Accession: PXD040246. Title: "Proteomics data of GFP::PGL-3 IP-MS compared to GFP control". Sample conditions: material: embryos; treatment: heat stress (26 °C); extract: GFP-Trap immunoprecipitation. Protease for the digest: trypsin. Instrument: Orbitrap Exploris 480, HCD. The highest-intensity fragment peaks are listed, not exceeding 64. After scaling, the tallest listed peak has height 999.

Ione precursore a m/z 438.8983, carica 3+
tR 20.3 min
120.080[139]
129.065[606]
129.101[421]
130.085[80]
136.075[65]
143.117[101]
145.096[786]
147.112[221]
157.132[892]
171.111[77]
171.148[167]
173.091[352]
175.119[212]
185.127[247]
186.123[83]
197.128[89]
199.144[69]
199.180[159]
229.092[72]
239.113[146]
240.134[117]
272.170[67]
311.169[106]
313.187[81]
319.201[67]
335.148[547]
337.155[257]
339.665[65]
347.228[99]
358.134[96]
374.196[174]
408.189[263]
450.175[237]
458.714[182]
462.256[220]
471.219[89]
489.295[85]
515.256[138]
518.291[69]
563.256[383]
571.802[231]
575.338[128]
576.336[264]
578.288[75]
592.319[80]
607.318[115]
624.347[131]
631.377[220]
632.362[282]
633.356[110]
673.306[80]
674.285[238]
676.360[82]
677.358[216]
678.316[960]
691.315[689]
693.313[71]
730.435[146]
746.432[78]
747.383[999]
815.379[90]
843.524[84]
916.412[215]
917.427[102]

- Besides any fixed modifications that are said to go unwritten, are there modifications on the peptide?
  None to report.

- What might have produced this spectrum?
  TALITHPQYDR (99%)

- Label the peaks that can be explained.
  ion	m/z
Imm-Y	136.075
a2	145.096
b2	173.091
y1	175.119
y5²⁺	339.665
y6²⁺	408.189
y7²⁺	458.714
y8²⁺	515.256
y4-H2O	563.256
y9²⁺	571.802
y10²⁺	607.318
y5	678.316
y6	815.379
y7	916.412

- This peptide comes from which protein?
  CCR4-NOT transcription complex subunit 11 (ntl-11, Q9NA34), residues 402 to 412.

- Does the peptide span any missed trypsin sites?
  The peptide contains none.